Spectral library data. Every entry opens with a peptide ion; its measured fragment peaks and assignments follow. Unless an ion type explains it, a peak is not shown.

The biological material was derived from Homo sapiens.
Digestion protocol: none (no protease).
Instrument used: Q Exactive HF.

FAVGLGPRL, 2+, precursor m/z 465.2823
72.082 46 V immonium
86.097 31 L/I immonium
120.081 89 F immonium
191.118 62 a2
219.113 71 b2
228.135 5 AVG internal
318.182 5 b3
385.256 8 y3
442.278 42 y4
555.363 19 y5
612.384 100 y6
711.453 69 y7
782.488 13 y8
How sure: near certain

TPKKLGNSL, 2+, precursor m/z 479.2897
70.066 33 P immonium
74.061 11 a1
84.081 21 K-NH3 immonium
86.097 25 L/I immonium
132.102 13 y1
171.113 13 a2
181.098 3 b2-H2O
199.108 10 b2
201.124 3 y2-H2O
219.134 15 y2
361.714 2 b7-NH3++
372.190 3 y4-H2O
413.744 3 b8++
631.377 9 y6
742.447 4 y7-NH3
759.474 22 y7
808.471 5 b8-H2O
838.520 6 y8-H2O
957.575 100 p
How sure: near certain

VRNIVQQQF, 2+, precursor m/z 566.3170
84.045 41 Q-NH3 immonium
86.097 100 L/I immonium
101.072 39 Q immonium
120.081 58 F immonium
166.087 41 y1
276.135 24 y2-H2O
277.119 22 y2-NH3
294.145 10 y2
370.222 10 b3
483.304 33 b4
554.380 25 a5
582.374 91 b5
682.437 17 a6
710.431 74 b6
821.456 23 b7-NH3
838.493 50 b7
How sure: near certain

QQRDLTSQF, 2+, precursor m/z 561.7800
84.045 58 Q-NH3 immonium
86.097 39 L/I immonium
101.072 46 a1
120.081 100 F immonium
166.087 56 y1
216.098 35 SQ internal
240.098 6 b2-NH3
276.135 25 y2-H2O
277.119 52 y2-NH3
294.145 18 y2
364.150 21 y3-NH3
510.245 8 b4-H2O
511.226 12 b4-NH3
528.252 15 b4
552.775 9 p-H2O++
624.309 26 b5-NH3
641.336 25 b5
724.373 13 b6-H2O
725.356 21 b6-NH3
742.387 52 b6
811.408 27 b7-H2O
812.396 13 b7-NH3
829.414 50 b7
866.440 12 y7
940.457 11 b8-NH3
957.470 16 b8
How sure: near certain